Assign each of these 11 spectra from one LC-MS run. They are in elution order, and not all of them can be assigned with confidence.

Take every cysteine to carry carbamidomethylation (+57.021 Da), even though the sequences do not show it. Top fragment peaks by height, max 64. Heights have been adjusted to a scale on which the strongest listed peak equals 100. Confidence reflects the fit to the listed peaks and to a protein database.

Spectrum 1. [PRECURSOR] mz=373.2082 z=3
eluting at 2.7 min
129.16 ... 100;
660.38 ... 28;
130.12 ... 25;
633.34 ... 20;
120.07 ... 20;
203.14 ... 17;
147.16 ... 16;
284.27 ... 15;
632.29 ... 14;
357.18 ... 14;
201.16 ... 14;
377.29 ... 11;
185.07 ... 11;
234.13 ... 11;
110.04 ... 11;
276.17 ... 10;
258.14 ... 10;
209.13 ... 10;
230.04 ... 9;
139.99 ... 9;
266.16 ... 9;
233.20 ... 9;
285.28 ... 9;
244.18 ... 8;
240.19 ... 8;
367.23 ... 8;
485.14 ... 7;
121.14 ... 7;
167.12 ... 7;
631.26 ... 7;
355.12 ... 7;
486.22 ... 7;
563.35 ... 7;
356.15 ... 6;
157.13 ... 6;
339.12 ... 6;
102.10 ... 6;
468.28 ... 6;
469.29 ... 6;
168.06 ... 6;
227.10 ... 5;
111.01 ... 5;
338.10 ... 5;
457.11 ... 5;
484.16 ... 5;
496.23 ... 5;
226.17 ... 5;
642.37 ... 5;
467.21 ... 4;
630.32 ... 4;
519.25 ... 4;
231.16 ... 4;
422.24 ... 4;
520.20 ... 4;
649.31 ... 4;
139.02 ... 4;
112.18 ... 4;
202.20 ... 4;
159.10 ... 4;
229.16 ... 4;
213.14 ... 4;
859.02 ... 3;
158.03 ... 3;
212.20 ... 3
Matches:
  EKEALEASIK - very weak, 30%
  ENQLKM[+15.9949]LPK isolated at M+1 - very weak, 5%
  something else - moderate, 65%
Different peptides fit this precursor.
Peaks accounted for, assuming the first: a1 102.10 | y1-H2O 129.16 | y1 147.16 | a2 or b4 2+ 230.04 | b2-H2O 240.19 | b2 258.14 | y7-H2O 2+ 357.18 | b7-H2O 2+ 377.29 | y6 660.38

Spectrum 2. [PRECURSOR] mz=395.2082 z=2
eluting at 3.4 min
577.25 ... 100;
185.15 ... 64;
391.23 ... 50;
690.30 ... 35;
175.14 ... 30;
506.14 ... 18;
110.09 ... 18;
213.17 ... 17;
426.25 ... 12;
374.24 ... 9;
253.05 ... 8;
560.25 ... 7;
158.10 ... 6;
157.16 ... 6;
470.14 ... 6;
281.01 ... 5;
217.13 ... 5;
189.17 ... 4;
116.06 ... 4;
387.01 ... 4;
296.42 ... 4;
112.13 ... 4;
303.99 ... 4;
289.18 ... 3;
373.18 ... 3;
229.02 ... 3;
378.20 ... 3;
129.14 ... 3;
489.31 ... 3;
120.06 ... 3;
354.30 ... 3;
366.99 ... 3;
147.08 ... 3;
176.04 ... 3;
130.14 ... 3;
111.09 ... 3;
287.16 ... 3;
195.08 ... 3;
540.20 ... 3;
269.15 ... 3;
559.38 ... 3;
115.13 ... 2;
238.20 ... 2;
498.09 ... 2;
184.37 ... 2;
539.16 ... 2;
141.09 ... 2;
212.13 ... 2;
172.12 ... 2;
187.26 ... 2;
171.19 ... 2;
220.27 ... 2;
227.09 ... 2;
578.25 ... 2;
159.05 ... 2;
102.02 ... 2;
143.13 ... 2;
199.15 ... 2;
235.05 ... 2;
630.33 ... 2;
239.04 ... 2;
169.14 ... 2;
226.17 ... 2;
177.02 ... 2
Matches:
  VLADSER - very strong, 99%
Order not shown by the fragments: S5-E6
Peaks accounted for: y1-H2O 157.16 | y1-NH3 158.10 | y1 175.14 | a2 185.15 | b2-H2O 195.08 | b2 213.17 | y2-NH3 287.16 | y3-H2O 373.18 | y3-NH3 374.24 | y3 391.23 | y4 506.14 | y5-NH3 560.25 | y5 577.25 | y5 isotope 578.25 | y6 690.30

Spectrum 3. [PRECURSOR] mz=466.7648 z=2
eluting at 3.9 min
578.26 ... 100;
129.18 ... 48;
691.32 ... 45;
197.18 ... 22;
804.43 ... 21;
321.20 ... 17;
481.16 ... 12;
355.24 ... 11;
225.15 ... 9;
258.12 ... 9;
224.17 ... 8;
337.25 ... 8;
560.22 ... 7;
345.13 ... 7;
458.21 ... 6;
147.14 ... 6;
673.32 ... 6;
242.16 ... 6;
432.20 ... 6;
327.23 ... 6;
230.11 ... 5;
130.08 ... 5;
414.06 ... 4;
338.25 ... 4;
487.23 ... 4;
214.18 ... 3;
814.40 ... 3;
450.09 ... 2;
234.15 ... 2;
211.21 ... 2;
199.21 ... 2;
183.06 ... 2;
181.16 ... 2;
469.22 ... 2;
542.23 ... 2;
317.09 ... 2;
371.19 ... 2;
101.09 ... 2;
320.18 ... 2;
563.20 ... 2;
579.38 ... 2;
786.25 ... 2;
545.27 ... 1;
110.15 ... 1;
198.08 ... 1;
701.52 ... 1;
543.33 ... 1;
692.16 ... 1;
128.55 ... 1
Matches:
  KLLPCSSK - very strong, 99%
Order not shown by the fragments: none
Peaks accounted for: y1-H2O 129.18 | y1 147.14 | a2 214.18 | b2-H2O 224.17 | b2-NH3 225.15 | y2 234.15 | b2 242.16 | y3 321.20 | a3 327.23 | b3-H2O 337.25 | b3 355.24 | y4 481.16 | y5-H2O 560.22 | y5 578.26 | y5 isotope 579.38 | y6-H2O 673.32 | y6 691.32 | y6 isotope 692.16 | y7 804.43

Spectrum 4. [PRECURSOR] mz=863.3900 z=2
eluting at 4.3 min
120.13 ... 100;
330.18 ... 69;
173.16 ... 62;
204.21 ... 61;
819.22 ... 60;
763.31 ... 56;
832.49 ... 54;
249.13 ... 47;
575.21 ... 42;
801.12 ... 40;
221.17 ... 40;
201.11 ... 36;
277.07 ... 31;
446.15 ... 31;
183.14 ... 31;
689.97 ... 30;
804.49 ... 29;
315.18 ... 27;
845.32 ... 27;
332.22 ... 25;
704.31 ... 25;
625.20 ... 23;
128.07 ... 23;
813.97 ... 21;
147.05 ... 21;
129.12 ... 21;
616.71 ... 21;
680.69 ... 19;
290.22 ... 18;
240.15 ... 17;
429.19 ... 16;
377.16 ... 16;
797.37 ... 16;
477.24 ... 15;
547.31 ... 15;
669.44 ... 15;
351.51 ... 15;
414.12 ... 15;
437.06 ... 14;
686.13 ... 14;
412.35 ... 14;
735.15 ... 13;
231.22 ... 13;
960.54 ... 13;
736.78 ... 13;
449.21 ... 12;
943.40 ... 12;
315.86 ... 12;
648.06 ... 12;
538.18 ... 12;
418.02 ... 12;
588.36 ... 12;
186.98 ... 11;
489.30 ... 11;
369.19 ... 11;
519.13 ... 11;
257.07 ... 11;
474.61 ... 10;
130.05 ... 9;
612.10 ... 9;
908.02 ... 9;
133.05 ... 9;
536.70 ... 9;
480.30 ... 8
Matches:
  VTFECEQKEENQGK - very strong, 99%
Order not shown by the fragments: C5-E6
Peaks accounted for: imm F 120.13 | y1 147.05 | a2 173.16 | b2-H2O 183.14 | b2 201.11 | y2 204.21 | y3-NH3 315.18 | b3-H2O 330.18 | y3 332.22 | y4-NH3 429.19 | y4 446.15 | a4 449.21 | b4 477.24 | y5 575.21 | y11 2+ 689.97 | y6 704.31 | y12 2+ 763.31 | y13 2+ 813.97 | y7 832.49 | y8-NH3 943.40 | y8 960.54

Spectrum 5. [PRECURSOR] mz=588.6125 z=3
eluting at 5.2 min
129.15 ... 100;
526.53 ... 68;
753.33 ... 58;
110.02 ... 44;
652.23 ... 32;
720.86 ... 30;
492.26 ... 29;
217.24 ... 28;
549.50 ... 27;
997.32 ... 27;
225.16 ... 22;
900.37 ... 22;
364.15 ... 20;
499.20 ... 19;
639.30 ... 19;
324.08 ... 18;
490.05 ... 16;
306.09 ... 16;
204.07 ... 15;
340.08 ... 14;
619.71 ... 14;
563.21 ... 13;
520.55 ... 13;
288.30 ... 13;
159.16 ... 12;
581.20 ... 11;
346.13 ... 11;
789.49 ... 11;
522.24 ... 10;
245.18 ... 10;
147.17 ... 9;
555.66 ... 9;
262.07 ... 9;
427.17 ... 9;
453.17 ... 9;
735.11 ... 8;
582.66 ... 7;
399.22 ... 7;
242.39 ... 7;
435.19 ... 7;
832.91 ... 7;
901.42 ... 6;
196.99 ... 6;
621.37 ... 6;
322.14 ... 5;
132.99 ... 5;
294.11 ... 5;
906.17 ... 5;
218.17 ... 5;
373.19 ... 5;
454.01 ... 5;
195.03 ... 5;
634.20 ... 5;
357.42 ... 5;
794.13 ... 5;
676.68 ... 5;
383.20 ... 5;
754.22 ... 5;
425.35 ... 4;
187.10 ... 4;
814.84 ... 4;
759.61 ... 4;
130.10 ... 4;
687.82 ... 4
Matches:
  VSHSDLKPFTCGACGK - very strong, 99%
Order not shown by the fragments: S4-D5
Peaks accounted for: imm H 110.02 | y1-H2O 129.15 | y1 147.17 | a2 159.16 | y2 204.07 | b3-H2O 306.09 | b3 324.08 | y3-H2O 346.13 | y3 364.15 | a4 383.20 | y4 435.19 | y5 492.26 | y9 2+ 499.20 | y14 3+ 526.53 | y15 3+ 555.66 | y10 2+ 563.21 | y11 2+ 619.71 | b6-H2O 621.37 | y6-H2O 634.20 | b6 639.30 | y6 652.23 | y13 2+ 720.86 | y7 753.33 | y7 isotope 754.22 | y14 2+ 789.49 | y15 2+ 832.91 | y8 900.37 | y8 isotope 901.42 | y9 997.32

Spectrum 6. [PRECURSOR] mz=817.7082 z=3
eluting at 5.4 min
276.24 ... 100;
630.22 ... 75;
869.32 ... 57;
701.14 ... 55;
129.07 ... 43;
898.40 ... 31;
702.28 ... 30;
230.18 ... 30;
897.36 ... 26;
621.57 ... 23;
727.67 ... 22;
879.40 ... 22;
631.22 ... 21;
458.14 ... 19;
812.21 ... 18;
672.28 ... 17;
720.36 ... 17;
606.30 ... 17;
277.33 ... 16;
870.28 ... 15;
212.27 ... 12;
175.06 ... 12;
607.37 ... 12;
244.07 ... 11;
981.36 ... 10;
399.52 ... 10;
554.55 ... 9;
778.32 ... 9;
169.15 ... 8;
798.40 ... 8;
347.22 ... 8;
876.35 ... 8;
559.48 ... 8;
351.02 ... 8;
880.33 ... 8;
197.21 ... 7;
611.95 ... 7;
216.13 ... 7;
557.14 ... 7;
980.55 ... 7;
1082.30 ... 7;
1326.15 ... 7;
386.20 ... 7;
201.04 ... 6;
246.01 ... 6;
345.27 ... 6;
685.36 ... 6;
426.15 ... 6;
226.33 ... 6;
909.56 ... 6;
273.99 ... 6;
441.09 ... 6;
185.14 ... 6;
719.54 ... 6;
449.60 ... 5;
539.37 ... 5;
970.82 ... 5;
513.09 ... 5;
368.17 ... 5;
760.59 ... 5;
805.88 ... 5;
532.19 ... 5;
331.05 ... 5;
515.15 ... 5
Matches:
  GREDGDAPVTKDETTCISQDTR - very strong, 99%
Order not shown by the fragments: G1-D4, T10-D12, E13-T15, C16-I17, S18-D20
Peaks accounted for: y1 175.06 | y2 276.24 | b8 2+ 399.52 | b4-NH3 441.09 | b4 458.14 | b5 515.15 | y5 606.30 | b12 2+ 621.57 | b6 630.22 | b6 isotope 631.22 | b7 701.14 | b7 isotope 702.28 | b8 798.40 | y15 2+ 876.35 | y7 879.40 | b9 897.36 | b10-NH3 981.36

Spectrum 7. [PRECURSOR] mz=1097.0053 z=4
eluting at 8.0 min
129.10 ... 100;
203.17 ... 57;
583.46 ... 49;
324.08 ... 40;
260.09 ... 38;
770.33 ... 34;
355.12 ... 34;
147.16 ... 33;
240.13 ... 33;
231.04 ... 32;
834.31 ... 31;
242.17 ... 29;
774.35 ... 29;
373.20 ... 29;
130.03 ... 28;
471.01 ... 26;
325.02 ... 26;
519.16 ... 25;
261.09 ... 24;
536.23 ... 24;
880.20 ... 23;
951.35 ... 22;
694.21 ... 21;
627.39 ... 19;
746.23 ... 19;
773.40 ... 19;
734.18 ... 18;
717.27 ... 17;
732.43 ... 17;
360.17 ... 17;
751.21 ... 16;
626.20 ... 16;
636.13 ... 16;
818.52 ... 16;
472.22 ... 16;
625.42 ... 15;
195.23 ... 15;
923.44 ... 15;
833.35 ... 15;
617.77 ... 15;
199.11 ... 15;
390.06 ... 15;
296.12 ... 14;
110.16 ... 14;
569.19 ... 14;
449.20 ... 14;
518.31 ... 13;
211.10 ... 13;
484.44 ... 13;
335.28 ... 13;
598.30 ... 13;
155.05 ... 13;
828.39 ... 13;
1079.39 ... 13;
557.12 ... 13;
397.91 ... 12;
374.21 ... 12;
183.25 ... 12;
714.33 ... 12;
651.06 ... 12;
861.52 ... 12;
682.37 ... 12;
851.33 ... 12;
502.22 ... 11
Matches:
  VMEEKDEYSSSETTGEKPEQNDDDTIKSQEEDQPIIIK - strong, 90%
Order not shown by the fragments: V1-M2, E4-E19, Q20-Q33, P34-I35
Peaks accounted for: y1-H2O 129.10 | y1 147.16 | a2 203.17 | b2 231.04 | y2-H2O 242.17 | y2 260.09 | y3-H2O 355.12 | b3 360.17 | y3 373.20 | y5 583.46 | y12 2+ or b6-H2O 714.33 | a7 833.35 | b19 2+ 1079.39

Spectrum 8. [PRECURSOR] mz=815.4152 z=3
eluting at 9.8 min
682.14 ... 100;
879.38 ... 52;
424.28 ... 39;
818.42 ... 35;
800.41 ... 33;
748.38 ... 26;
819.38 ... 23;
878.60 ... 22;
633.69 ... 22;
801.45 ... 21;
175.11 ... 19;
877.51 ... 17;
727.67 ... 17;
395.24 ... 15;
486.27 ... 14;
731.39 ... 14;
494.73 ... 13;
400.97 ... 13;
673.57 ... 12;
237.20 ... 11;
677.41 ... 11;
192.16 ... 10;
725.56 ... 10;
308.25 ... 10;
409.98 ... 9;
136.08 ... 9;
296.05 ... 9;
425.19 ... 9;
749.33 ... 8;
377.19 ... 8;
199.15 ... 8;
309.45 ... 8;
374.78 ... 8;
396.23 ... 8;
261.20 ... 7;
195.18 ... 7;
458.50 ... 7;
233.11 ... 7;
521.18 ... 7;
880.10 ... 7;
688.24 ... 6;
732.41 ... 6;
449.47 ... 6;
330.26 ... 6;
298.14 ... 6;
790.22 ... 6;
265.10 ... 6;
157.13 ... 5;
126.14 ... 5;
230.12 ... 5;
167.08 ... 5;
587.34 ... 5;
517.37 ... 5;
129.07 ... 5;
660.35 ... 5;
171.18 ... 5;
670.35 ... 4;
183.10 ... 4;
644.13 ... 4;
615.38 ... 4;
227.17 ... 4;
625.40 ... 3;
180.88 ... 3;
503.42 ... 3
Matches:
  YTPPTQPPISPPYQEACTLKR - very strong, 99%
Order not shown by the fragments: Y1-T2, P3-Q6, P7-I9, P12-Y13, T18-K20
Peaks accounted for: imm Y 136.08 | y1-H2O 157.13 | y1 175.11 | a2 237.20 | b2 265.10 | y6 2+ 374.78 | y8 2+ 503.42 | y4 517.37 | y10 2+ 633.69 | b6-H2O 670.35 | y5 677.41 | y11 2+ 682.14 | b6 688.24 | y12 2+ 725.56 | y19 3+ 727.67 | y6-NH3 731.39 | y6-NH3 isotope 732.41 | y6 748.38 | y6 isotope 749.33 | y7 877.51 | y15 2+ 879.38

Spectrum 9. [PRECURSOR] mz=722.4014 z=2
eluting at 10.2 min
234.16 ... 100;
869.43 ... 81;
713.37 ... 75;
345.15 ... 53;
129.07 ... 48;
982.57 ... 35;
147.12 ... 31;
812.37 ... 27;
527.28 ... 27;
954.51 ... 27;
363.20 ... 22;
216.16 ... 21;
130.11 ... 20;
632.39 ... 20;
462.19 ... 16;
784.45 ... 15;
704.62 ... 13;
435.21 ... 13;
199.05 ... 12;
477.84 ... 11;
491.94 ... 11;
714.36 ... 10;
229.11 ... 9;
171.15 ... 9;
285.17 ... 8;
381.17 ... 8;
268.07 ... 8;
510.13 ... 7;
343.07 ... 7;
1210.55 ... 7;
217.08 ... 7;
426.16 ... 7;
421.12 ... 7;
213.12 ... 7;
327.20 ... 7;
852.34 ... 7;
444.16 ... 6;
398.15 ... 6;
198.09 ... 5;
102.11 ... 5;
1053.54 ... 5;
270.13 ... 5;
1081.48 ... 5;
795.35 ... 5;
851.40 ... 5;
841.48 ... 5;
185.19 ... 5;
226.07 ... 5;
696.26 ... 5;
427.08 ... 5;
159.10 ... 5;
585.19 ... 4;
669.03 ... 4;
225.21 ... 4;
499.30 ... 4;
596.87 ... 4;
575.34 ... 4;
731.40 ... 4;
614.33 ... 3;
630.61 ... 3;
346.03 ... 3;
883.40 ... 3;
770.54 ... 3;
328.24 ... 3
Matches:
  QRLEWVGLVESK - very strong, 98%
Order not shown by the fragments: Q1-R2, L3-E4
Peaks accounted for: y1-H2O 129.07 | y1 147.12 | imm W 159.10 | y2-H2O 216.16 | y2 234.16 | b2-NH3 268.07 | b2 285.17 | y3-H2O 345.15 | y3 363.20 | b3-NH3 381.17 | b7 2+ 435.21 | y4-H2O 444.16 | y4 462.19 | b8 2+ 491.94 | a4 499.30 | b4-NH3 510.13 | b4 527.28 | y5 575.34 | y6-H2O 614.33 | y6 632.39 | b5-NH3 696.26 | y7 731.40 | a6 784.45 | b6-NH3 795.35 | b6 812.37 | a7 841.48 | b7-H2O 851.40 | b7-NH3 852.34 | b7 869.43 | a8 954.51 | b8 982.57 | b9 1081.48 | b10 1210.55

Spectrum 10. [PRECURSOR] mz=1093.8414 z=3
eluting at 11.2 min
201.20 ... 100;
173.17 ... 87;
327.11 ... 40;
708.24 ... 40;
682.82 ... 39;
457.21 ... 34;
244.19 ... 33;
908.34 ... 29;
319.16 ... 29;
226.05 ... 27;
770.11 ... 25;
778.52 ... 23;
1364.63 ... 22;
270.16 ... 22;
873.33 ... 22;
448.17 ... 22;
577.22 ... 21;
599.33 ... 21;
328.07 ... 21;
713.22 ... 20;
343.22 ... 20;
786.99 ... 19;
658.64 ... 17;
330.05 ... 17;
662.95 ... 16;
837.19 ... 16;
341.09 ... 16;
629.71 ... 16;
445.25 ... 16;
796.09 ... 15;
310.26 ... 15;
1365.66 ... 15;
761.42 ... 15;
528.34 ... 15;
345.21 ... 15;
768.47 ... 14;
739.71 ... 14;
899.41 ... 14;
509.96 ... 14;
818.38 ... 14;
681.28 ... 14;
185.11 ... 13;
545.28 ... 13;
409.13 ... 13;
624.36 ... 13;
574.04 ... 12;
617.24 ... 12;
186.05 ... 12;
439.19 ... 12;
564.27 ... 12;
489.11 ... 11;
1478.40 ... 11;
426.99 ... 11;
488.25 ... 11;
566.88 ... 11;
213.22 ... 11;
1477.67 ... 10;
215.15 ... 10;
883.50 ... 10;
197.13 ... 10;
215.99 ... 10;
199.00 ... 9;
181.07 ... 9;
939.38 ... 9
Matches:
  TVESAEGKSEEVNETLVIPTEEAEMEESGR - very strong, 99%
Order not shown by the fragments: T1-V2, S4-A5, G7-S9, E11-N13, E14-T15, L16-V17, P19-E22, A23-E24, S28-R30
Peaks accounted for: a2 173.17 | b2 201.20 | y3 319.16 | b3 330.05 | b9 2+ 445.25 | y4 448.17 | b5 488.25 | b10 2+ 509.96 | y5 577.22 | b6-H2O 599.33 | b6 617.24 | b13 2+ 681.28 | y12 2+ 682.82 | y6 708.24 | b15-H2O 2+ 786.99 | b15 2+ 796.09 | y8 908.34 | y12 1364.63 | y12 isotope 1365.66 | y13 1477.67

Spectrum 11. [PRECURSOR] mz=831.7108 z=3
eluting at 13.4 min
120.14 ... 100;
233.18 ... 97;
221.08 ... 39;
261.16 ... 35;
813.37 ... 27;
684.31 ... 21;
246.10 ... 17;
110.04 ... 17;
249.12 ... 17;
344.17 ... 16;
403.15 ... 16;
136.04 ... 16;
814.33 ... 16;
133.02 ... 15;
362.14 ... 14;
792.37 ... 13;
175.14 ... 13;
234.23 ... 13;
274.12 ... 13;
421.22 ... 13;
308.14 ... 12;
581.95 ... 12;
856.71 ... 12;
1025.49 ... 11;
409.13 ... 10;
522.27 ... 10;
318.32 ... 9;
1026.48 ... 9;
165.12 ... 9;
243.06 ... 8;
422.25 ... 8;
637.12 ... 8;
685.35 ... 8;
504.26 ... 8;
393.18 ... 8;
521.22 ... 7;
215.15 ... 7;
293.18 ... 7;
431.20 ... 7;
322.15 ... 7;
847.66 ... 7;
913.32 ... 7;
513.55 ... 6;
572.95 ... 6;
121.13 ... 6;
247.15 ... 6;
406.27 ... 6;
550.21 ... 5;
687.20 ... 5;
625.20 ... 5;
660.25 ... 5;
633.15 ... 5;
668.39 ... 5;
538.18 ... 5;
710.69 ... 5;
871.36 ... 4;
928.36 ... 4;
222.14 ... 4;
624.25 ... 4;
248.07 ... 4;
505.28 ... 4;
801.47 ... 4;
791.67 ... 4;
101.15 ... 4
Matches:
  FLTFCLEYEQHPDEYQAFR - very strong, 99%
Order not shown by the fragments: F1-L2, F4-L6, E7-Q10
Peaks accounted for: imm H 110.04 | imm F 120.14 | imm Y 136.04 | y1 175.14 | a2 233.18 | b2-H2O 243.06 | b2 261.16 | y2 322.15 | b3-H2O 344.17 | b3 362.14 | y3 393.18 | y4-NH3 504.26 | y4 521.22 | y9 2+ 581.95 | y5 684.31 | y5 isotope 685.35 | y6 813.37 | y6 isotope 814.33 | y13 2+ 856.71 | y7 928.36 | y8 1025.49 | y8 isotope 1026.48

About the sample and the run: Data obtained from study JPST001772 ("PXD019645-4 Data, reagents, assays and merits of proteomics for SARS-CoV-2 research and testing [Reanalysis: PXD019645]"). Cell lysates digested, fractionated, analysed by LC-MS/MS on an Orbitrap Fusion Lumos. Proteolysis: trypsin. Tandem mass spectra were obtained on Orbitrap Fusion Lumos. Fragment tolerance: 0.5 m/z.